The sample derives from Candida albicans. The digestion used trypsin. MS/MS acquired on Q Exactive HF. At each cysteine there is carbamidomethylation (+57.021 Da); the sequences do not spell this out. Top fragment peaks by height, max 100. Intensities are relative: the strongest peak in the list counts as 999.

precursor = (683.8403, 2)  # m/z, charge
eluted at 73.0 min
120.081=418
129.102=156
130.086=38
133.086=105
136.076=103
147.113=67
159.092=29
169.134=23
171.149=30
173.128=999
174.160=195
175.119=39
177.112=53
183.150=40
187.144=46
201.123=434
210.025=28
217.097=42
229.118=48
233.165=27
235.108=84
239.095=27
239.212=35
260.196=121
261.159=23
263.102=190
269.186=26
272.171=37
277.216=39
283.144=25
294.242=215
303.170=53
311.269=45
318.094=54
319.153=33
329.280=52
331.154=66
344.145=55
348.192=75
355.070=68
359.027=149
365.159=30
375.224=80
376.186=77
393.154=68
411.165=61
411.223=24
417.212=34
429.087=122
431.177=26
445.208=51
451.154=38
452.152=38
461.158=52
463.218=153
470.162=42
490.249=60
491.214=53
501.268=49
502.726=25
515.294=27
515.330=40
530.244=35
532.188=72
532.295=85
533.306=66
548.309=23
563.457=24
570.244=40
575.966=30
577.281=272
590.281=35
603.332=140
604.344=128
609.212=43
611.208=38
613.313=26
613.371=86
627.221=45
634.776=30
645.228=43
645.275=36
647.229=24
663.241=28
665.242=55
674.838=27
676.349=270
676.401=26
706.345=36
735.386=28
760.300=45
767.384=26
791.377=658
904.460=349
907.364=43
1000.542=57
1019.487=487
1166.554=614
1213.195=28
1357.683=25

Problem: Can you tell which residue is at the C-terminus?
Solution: Lysine (K).

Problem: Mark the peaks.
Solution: [(173.13, "a2"), (791.38, "y7"), (1166.55, "y10"), (1019.49, "y9"), (201.12, "b2"), (120.08, "immonium F"), (904.46, "y8"), (577.28, "y5"), (676.35, "y6"), (263.10, "internal FD"), (129.10, "y1-H2O"), (463.22, "b4"), (260.20, "y2"), (235.11, "internal FD-CO"), (375.22, "y3"), (376.19, "internal LFD"), (348.19, "b3"), (147.11, "y1"), (490.25, "y4"), (344.15, "internal DID"), (318.09, "internal SDD"), (491.21, "internal FDID"), (445.21, "b4-H2O"), (229.12, "internal DI"), (130.09, "y1-NH3"), (233.17, "internal LF-CO"), (674.84, "parent-H2O++"), (431.18, "internal SDDI"), (261.16, "internal LF")]

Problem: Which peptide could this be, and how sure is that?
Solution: SLFDIDVSDDIK
How sure: 0.99

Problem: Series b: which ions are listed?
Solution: b2, b3 and b4.

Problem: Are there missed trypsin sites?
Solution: No missed cleavages.

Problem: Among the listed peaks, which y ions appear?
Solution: y1, y2, y3, y4, y5, y6, y7, y8, y9 and y10.